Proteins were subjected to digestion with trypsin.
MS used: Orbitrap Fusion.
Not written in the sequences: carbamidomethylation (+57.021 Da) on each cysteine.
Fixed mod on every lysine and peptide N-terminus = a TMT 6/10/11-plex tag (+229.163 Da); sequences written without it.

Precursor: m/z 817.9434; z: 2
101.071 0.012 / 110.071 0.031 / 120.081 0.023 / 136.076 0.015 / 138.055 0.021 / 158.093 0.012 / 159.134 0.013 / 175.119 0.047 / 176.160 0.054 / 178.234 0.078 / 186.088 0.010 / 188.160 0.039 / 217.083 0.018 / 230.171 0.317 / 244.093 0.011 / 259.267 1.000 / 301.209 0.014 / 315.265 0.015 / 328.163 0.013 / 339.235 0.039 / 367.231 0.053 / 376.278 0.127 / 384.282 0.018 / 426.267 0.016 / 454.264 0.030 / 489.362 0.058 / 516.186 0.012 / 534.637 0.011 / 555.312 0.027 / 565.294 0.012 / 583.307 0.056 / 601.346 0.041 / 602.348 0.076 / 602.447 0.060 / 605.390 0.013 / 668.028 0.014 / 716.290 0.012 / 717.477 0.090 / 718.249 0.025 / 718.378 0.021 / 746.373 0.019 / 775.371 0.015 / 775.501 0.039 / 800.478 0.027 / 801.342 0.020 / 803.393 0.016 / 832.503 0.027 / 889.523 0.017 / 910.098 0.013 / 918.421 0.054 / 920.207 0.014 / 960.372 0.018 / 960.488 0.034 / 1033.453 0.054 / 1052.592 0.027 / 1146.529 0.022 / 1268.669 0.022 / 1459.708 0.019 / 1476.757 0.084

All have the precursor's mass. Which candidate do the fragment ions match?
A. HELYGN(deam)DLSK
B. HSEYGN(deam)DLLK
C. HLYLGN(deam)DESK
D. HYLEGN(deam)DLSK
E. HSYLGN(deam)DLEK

It's B: HSEYGN(deam)DLLK.

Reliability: 0.99
Matched peaks: 230.171 [whole tag] | 376.278 [y1] | 717.477 [y4] | 602.447 [y3] | 489.362 [y2] | 583.307 [b3] | 918.421 [b6] | 1033.453 [b7] | 367.231 [b1] | 339.235 [a1] | 110.071 [Imm-H] | 454.264 [b2] | 832.503 [y5] | 555.312 [a3] | 1052.592 [y7] | 1268.669 [y9] | 1146.529 [b8] | 718.378 [a4] | 746.373 [b4] | 889.523 [y6] | 803.393 [b5] | 426.267 [a2] | 136.076 [Imm-Y] | 565.294 [b3-H2O]